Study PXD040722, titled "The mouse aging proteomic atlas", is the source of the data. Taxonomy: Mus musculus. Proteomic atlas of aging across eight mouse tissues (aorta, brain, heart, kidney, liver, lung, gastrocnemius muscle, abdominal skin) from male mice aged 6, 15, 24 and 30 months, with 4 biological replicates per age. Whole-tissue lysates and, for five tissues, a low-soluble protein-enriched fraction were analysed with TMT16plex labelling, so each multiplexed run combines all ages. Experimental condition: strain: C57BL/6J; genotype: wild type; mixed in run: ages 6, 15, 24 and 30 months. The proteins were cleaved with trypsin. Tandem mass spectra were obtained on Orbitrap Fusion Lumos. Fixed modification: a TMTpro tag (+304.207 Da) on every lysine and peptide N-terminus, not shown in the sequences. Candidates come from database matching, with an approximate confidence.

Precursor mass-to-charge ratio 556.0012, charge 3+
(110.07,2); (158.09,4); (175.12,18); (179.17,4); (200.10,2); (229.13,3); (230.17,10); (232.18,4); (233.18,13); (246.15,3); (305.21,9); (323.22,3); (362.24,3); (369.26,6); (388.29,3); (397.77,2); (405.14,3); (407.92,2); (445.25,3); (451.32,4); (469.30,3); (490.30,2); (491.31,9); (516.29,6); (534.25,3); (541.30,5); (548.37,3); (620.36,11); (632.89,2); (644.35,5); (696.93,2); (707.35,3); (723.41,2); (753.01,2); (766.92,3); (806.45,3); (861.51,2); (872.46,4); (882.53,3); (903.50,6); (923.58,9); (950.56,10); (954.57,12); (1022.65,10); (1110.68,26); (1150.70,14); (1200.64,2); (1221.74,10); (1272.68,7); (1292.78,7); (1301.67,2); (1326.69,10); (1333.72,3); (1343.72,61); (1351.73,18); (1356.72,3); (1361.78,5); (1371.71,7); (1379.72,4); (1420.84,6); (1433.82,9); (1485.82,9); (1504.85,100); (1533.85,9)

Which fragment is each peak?
175.12 -> y1 +R; 246.15 -> y2 +A; 445.25 -> y4 +AQ; 516.29 -> y5 +A; 644.35 -> y6 +Q; 872.46 -> y8 +EV; 362.24 -> b1 +G; 397.77 -> b2++ +K; 923.58 -> b3 +E; 1022.65 -> b4 +V; 1150.70 -> b5 +Q; 1221.74 -> b6 +A; 1292.78 -> b7 +A; 1420.84 -> b8 +Q; 158.09 -> y1-NH3; 229.13 -> y2-NH3; 305.21 -> whole tag

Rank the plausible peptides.
GKEVQAAQAR - very strong

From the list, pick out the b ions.
b1, b2, b3, b4, b5, b6, b7 and b8.

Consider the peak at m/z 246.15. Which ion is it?
It is y2 at m/z 246.15: the last 2 residues (AR), charge 1+.